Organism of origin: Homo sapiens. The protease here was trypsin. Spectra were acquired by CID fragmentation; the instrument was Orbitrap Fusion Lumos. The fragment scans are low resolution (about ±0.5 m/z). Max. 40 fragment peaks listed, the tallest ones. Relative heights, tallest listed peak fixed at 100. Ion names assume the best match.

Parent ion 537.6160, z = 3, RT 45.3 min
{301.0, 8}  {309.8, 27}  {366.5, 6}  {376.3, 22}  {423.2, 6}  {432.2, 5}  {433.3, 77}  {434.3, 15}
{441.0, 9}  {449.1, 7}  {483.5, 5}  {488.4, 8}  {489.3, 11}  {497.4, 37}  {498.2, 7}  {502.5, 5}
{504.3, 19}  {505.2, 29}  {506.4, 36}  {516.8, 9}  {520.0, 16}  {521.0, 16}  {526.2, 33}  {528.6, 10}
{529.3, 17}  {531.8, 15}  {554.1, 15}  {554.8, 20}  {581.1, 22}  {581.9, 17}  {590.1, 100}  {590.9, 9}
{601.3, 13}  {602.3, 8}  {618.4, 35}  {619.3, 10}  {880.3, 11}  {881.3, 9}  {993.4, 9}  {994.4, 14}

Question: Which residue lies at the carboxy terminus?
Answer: Lysine, written K.

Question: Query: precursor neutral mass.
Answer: By the relation M = (m/z − 1.00728) × 3, M is 1609.826 Da.

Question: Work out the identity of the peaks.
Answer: y1 +K(+229.16) 376.3, y2 +G 433.3, y3 +A 504.3, y4++ +N 309.8, y5++ +I 366.5, y6++ +L 423.2, b8 880.3, b8++ 441.0, b9 +I 993.4, b9++ 497.4, b10++ +N 554.1, b11++ +A 590.1, y4-NH3 601.3, b4-NH3 449.1, b9-H2O++ 488.4, y4 or b12++ 618.4, prec-H2O+++ 531.8, y2 isotope 434.3

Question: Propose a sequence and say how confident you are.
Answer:
1. QHEADADLINAGK(+229.16) | 0.99

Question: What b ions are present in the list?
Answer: b8, b9, b10 and b11.